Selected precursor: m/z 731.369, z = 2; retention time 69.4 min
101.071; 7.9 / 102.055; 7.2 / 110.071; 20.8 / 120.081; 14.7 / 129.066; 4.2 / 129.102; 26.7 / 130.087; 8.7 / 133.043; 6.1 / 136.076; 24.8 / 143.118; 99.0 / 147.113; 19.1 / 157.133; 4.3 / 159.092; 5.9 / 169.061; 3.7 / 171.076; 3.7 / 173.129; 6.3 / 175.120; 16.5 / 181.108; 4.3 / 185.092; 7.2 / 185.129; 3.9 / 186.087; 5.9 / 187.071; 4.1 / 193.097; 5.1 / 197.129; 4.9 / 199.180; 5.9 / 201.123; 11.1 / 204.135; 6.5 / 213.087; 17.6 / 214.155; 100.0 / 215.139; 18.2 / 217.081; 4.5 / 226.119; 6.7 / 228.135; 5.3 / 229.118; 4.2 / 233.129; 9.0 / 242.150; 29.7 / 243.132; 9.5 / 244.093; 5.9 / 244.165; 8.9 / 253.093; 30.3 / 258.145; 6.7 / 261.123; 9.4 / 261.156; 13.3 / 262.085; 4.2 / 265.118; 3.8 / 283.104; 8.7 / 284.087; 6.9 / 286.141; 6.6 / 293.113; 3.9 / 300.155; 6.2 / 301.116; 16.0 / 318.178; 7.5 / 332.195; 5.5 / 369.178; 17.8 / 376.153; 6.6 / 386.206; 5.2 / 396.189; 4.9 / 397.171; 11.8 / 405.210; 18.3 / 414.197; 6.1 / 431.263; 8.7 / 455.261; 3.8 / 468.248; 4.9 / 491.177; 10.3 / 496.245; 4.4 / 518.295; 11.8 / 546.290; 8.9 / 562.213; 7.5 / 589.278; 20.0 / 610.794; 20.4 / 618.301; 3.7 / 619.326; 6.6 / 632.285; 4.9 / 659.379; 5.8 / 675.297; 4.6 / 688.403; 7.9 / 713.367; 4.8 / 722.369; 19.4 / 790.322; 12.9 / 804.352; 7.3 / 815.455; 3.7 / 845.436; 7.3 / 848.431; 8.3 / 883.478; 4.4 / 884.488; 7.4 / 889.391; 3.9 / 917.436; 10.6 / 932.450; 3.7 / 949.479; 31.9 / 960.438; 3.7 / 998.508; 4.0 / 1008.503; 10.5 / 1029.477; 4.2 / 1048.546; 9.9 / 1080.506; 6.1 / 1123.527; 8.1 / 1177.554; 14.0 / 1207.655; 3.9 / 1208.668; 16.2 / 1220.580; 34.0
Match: QGDLVTC[Carbamidomethyl]GILSGNK (0.99)
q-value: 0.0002
Measured neutral mass: 1460.723 Da
Order taken from the database: Q1-G2, G8-I9
Fragment annotation:
147.113: y_1
261.156: y_2
318.178: y_3
405.210: y_4
518.295: y_5
688.403: y_7
848.431: y_8
949.479: y_9
1048.546: y_10
186.087: b_2
301.116: b_3
414.197: b_4
129.102: y_1-H2O
130.087: y_1-NH3
932.450: y_9-NH3
169.061: b_2-NH3
283.104: b_3-H2O
284.087: b_3-NH3
396.189: b_4-H2O
397.171: b_4-NH3
496.245: b_5-NH3
101.071: a_1
386.206: a_4
722.369: parent-H2O 2+
258.145: internal-LSG
286.141: internal-GDL
133.043: C(cam) immonium

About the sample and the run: Species listed for the study: Homo sapiens and Mus musculus. Conditions of this sample: material: pancreatic islets. The digestion used trypsin. The spectra come from Q Exactive, and fragmentation was by HCD.